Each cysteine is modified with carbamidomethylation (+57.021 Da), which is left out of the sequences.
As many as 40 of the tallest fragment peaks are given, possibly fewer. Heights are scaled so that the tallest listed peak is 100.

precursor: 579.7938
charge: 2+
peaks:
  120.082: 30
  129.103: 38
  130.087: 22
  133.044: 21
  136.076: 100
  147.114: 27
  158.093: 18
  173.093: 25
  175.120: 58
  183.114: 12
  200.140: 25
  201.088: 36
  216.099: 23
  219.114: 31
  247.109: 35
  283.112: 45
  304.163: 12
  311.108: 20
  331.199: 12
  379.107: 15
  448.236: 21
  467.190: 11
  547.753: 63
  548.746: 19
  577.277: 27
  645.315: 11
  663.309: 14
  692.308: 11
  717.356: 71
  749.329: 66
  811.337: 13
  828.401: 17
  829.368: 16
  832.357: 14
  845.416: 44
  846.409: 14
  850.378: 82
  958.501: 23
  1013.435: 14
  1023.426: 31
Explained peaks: {"y1 +R": 175.120, "y2 +E": 304.163, "y6": 717.356, "y7 +Q": 845.416, "y8 +I": 958.501, "b2 +AE": 201.088, "y1-17": 158.093, "a2": 173.093}
Potential peptides:
1. AEIQGNLEER, probability 99%
Molecular formula: C47H79N15O19; Calculated monoisotopic mass: 1157.5677 Da; Error: +4.6 ppm; Cleavages seen: 5 of 9; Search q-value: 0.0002

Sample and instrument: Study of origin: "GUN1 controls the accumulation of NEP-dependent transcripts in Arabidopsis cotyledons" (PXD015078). The sample derives from Arabidopsis thaliana. The sample: strain: Col-0; genotype: wild type; material: seedlings (cotyledons); treatment: lincomycin; time: 6 days after sowing; extract: soluble protein fraction. Proteolysis: trypsin. The spectra were recorded on Q Exactive.